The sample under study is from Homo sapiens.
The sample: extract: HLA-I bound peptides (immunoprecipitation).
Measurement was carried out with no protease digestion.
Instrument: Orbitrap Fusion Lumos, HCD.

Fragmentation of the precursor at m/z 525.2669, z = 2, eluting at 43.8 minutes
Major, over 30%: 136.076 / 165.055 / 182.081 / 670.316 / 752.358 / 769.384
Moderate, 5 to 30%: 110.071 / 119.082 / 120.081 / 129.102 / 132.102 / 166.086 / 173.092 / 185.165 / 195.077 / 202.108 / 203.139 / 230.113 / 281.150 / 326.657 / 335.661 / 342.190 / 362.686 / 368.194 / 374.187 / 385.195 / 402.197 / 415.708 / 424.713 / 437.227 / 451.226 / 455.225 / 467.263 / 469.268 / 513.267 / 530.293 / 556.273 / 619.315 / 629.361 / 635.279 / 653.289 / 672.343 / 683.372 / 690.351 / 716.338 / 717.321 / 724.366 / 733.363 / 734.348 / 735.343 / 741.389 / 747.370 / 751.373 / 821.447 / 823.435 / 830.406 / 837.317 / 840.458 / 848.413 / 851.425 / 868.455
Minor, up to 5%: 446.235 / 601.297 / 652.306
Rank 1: (-17.03)-QQKSTNVVY
Reliability: 0.99
Also possible: -
Chemical formula: C46H72N12O16 | Calculated mass: 1048.5189 Da | Error: +0.3 ppm | Cleavages seen: 6 of 8 | Protein match: Bifunctional 3'-phosphoadenosine 5'-phosphosulfate synthase 2 (PAPSS2, O95340) | Position in protein: 12-20 | Neutral mass: 1048.519 Da
Fragment annotation: b7 (769.384) | y1 (182.081) | b6 (670.316) | b7-17 (752.358) | imm(Y) (136.076) | y2 (281.150) | b6-17 (653.289) | b8 (868.455) | b7-18 (751.373) | a7 (741.389) | b8-17 (851.425) | STNV internal (402.197) | b3 (368.194) | a8 (840.458) | b7(2+) (385.195) | b5 (556.273) | b6-18(2+) (326.657) | b4 (455.225) | b6(2+) (335.661) | b6-18 (652.306)